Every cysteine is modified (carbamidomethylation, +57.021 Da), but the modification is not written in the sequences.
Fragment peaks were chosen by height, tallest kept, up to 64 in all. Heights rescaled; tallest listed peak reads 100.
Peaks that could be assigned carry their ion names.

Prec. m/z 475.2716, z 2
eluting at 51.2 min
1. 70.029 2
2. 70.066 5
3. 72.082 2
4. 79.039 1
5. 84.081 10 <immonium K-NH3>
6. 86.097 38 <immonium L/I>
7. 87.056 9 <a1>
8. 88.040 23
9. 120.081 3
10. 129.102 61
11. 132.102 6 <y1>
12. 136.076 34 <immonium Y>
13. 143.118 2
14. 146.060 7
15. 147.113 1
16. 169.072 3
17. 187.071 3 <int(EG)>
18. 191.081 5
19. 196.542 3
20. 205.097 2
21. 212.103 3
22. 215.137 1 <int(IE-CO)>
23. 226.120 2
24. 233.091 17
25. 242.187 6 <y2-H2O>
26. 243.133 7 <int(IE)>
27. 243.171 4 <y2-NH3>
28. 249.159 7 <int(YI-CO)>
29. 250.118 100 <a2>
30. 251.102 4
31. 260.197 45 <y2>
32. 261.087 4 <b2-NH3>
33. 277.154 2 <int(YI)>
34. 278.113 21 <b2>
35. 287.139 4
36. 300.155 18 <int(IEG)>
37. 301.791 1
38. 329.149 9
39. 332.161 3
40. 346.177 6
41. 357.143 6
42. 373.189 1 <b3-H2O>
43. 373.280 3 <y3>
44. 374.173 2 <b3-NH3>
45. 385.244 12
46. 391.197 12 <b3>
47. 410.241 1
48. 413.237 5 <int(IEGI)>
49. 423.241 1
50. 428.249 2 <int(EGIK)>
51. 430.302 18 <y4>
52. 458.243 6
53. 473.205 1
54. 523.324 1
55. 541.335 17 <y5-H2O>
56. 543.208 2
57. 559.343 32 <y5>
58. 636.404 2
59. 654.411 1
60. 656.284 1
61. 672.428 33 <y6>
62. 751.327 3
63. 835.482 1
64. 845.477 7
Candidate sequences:
1. NYIEGIKL: very strong, 99%
PTMs: none | Theoretical neutral mass: 948.5280 Da | Matched intensity: 67% | Cleavages seen: 6 of 7 | Protein match: Peptidase M20 dimerisation domain-containing protein (SMACR_06937, A0A8S8ZS56) | Location: 511-518 | Neutral mass: 948.529 Da | Cleavage: one end was not made by the enzyme

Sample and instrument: The sample was obtained from Sordaria macrospora. Conditions of this sample: strain: R19027 (wild type); genotype: wild type; genome: PRJNA391581; material: mycelium; time: 7 days; medium: BMM liquid medium; method: trypsin digestion, pH 8. Digestion enzyme: trypsin.